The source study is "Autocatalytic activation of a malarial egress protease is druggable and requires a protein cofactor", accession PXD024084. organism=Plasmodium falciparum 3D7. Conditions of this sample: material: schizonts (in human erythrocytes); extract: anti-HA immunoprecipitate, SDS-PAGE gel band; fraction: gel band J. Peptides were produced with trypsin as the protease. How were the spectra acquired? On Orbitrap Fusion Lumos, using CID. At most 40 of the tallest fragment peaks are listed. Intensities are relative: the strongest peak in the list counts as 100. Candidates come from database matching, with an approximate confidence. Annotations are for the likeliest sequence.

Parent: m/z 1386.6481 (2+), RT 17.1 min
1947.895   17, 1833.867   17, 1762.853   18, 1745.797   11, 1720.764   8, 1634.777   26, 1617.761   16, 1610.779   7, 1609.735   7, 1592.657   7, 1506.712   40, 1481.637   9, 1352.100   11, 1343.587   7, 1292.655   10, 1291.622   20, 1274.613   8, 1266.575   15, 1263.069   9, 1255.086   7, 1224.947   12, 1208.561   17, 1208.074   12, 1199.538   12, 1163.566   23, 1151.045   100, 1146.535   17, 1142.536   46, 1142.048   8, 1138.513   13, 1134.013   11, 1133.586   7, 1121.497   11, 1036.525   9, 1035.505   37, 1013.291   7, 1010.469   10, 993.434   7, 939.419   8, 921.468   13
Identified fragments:
ion	m/z
y(8)	921.468
y(9) +N	1035.505
y(10) +Q	1163.566
y(11) +Q	1291.622
y(13) +NT	1506.712
y(14) +Q	1634.777
y(15) +Q	1762.853
y(16) +A	1833.867
y(17) +N	1947.895
y(20)++ +PQQ	1151.045
y(21)++ +N	1208.074
b(8)	939.419
b(9) +A	1010.469
b(10) +Q	1138.513
b(11) +Q	1266.575
b(14) +NTQ	1609.735
y(10)-NH3	1146.535
y(11)-NH3	1274.613
y(14)-NH3	1617.761
y(15)-NH3	1745.797
y(20)-H2O++	1142.048
y(20)-NH3++	1142.536
y(21)-NH3++	1199.538
y(22)-H2O++	1263.069
b(9)-NH3	993.434
b(10)-NH3	1121.497
b(15)-NH3	1720.764
Leading candidate: TQQNPQQNAQQNTQQNTQQQSTTK
Conf.: 90%
PTMs: none
Calculated mass: 2771.2819 Da
Precursor mass error: -0.1 ppm
Share of listed intensity explained: 81%
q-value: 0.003
Protein: Skeleton-binding protein 1 (PF3D7_0501300, Q8I487)
Location: 304-327
Species: Plasmodium falciparum
Observed mass: 2771.282 Da
Residues the ladder does not order: T1-Q3, P5-Q7, N12-T13, T17-K24